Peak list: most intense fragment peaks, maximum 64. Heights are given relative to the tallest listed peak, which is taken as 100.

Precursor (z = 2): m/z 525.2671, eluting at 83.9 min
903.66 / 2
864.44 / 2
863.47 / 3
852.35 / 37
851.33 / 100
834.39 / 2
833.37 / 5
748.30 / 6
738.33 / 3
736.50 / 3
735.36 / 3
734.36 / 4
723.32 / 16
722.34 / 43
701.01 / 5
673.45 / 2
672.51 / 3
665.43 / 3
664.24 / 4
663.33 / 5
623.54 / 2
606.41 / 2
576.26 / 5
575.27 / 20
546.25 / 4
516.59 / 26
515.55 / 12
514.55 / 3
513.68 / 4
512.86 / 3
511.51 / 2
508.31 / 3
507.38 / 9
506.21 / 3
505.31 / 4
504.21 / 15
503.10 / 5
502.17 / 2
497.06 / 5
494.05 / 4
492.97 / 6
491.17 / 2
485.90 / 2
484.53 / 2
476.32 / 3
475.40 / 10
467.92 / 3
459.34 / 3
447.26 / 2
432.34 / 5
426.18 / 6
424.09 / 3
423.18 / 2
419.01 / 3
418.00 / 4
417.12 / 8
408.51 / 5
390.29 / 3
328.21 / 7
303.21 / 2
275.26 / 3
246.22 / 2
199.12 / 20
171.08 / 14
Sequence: VVEFANDGAK (almost certain)
Chemical formula: C46H72N12O16; Precursor error: +0.7 ppm; Backbone bonds with an ion: 6 of 9; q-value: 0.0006; Organism: Pisum sativum; Measured neutral mass: 1048.520 Da; Order not fixed by the main ion series: G8-K10
Marked peaks: 275.26 y3; 390.29 y4; 504.21 y5; 575.27 y6; 722.34 y7; 851.33 y8; 199.12 b2; 328.21 b3; 475.40 b4; 546.25 b5; 833.37 y8-H2O; 171.08 a2; 447.26 a4; 516.59 precursor-H2O^2; 476.32 b4+i; 505.31 y5+i; 576.26 y6+i; 723.32 y7+i; 852.35 y8+i

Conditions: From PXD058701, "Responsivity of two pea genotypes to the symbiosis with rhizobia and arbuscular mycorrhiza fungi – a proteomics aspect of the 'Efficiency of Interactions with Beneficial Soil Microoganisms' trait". The sample comes from Lathyrus oleraceus. Conditions of this sample: strain: k-3358 (low responsive); material: root; treatment: Rhizobium leguminosarum bv. viciae RCAM 1026 + arbuscular mycorrhizal fungi; time: 4 weeks growth; medium: non-sterile soil. Digestion enzyme: trypsin. The mass spectrometer used was LTQ Orbitrap, with CID as the fragmentation method. Fragment m/z values are accurate only to about 0.5.